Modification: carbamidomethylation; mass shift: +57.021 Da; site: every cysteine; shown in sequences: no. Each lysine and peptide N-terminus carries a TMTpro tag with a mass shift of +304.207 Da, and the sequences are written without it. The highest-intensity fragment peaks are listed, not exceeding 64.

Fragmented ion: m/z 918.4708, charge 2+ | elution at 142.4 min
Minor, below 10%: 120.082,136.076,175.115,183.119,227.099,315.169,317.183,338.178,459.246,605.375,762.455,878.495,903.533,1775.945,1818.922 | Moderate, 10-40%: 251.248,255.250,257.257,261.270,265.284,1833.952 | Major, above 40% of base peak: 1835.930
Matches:
  LMVNPFAYEEYR	tentative
Measured neutral mass: 1834.927 Da
Annotation:
mz,ion
338.178,y(2)
762.455,b(4)
1835.930,precursor
120.082,immonium F
136.076,immonium Y

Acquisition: The biological source of the sample is Cricetulus griseus. Experimental condition: run type: fraction series; strain: CHO-K1 GS; material: cells; extract: tryptic peptides, high pH reversed-phase fraction; fraction: fraction 3. Enzyme: trypsin. Acquisition instrument: timsTOF Pro.